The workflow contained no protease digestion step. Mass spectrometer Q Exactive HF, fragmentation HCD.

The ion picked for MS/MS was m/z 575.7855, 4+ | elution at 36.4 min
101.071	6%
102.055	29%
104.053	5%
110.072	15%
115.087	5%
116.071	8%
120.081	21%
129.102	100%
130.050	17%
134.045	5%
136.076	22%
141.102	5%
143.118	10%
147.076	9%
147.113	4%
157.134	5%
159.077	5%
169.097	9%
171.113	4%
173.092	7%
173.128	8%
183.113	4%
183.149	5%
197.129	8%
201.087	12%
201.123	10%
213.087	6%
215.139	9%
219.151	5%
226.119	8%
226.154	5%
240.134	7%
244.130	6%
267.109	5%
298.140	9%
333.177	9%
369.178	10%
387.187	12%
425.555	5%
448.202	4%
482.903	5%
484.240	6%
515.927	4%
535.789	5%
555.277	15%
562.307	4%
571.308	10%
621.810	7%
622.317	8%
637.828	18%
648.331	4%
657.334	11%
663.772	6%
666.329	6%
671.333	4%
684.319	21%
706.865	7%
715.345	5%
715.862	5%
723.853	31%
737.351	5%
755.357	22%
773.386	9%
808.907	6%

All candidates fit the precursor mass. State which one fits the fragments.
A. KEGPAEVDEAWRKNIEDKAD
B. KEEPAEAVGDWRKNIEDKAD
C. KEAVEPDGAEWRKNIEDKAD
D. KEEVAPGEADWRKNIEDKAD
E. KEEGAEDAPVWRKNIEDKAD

Answer: B (KEEPAEAVGDWRKNIEDKAD). Matching the b and y ions to the spectrum gives 5 for A, 15 for B, 5 for C, 6 for D and 6 for E.

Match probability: 99%
Explained peaks: [(723.853, "y12 2+"), (102.055, "imm(E)"), (755.357, "b7"), (684.319, "b6"), (637.828, "y10 2+"), (555.277, "b5"), (387.187, "b3"), (369.178, "b3-H2O"), (773.386, "y13 2+"), (333.177, "y3"), (298.140, "int EPA"), (240.134, "b2-H2O"), (808.907, "y14 2+"), (484.240, "b4"), (737.351, "b7-H2O"), (535.789, "y9-H2O 2+"), (715.345, "y12-NH3 2+"), (482.903, "y12 3+"), (425.555, "y10 3+"), (134.045, "y1"), (448.202, "y4"), (515.927, "y13 3+")]